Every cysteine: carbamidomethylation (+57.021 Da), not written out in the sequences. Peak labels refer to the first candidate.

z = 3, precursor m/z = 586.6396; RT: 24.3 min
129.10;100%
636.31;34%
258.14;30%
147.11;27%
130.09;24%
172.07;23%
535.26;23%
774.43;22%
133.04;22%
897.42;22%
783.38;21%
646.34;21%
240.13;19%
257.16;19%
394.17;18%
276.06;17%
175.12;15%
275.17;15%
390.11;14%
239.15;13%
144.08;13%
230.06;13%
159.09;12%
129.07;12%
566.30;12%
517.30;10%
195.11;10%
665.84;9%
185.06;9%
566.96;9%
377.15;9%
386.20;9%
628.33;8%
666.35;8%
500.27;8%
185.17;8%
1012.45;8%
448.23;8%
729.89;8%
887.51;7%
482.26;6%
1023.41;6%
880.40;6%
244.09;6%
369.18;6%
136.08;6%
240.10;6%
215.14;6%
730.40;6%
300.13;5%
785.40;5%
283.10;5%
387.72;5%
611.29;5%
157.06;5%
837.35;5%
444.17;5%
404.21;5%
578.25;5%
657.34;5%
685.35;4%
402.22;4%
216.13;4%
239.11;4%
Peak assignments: y(1)-H2O (129.10), y(2)-NH3 (258.14), y(1) (147.11), y(1)-NH3 (130.09), b(1) (172.07), y(6) (774.43), y(5) (646.34), y(2)-H2O (257.16), y(2) (275.17), a(1) (144.08), y(4) (517.30), y(11)++ (665.84), y(3)-H2O (386.20), y(5)-H2O (628.33), y(4)-NH3 (500.27), y(12)++ (729.89), y(7) (887.51), b(2) (300.13), y(13)-NH3++ (785.40), b(2)-NH3 (283.10), y(6)++ (387.72), internal AENE (444.17), y(3) (404.21), y(11)-NH3++ (657.34)
Proposed sequence: [Carbamyl]-QQKAENELKELEQK
Confidence in the match: near certain
Modifications: carbamylation on the N-terminus | Precursor mass error: +0.8 ppm

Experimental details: The sample material stems from Homo sapiens. Conditions of this sample: material: lung tissue; clinical group: adjacent non-tumor lung; method: label-free LC-MS/MS, Q Exactive, basic reversed-phase fractionation; fraction: bRPLC fraction 10. The peptides come from proteins digested with trypsin. The technique used to fragment the peptides was HCD.